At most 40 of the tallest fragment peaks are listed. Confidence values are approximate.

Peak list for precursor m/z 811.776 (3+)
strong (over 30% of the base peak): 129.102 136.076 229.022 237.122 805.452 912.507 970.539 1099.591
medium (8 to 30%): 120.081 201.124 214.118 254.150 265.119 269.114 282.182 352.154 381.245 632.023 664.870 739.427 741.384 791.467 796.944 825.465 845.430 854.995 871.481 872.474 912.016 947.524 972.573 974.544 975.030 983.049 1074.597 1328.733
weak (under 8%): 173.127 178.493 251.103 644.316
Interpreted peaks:
- 136.076: imm Y
- 805.452: b14(2+)
- 970.539: b8
- 1099.591: b9
- 237.122: TY-28 internal
- 120.081: imm F
- 854.995: b15(2+)
- 269.114: y2
- 912.016: b16(2+)
- 1074.597: b20-17(2+)
- 265.119: TY internal
- 871.481: b7
- 974.544: b18-17(2+)
- 947.524: b17(2+)
- 282.182: PAL internal
- 983.049: b18(2+)
- 664.870: b11(2+)
- 1328.733: b11
- 352.154: y3-18
- 796.944: b14-17(2+)
- 201.124: VT internal
- 214.118: a2
- 173.127: VT-28 internal
- 251.103: y2-18
Suggested sequence: (ac)-AQFVRNLVEKTPALVNAAVTYS - 90%
Modified residues: acetylation on the N-terminus
Calculated mass: 2432.3064 Da
Share of listed intensity explained: 66%
Bond coverage: 10 of 21
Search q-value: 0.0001
Species: Homo sapiens

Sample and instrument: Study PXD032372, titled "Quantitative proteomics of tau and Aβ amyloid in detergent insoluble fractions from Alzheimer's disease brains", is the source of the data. The sample was sourced from Homo sapiens. Sample details: material: frontal cortex; clinical group: Alzheimer's disease. Proteins were cut into peptides with Lys-N. Instrument: Orbitrap Eclipse (fragmentation by HCD).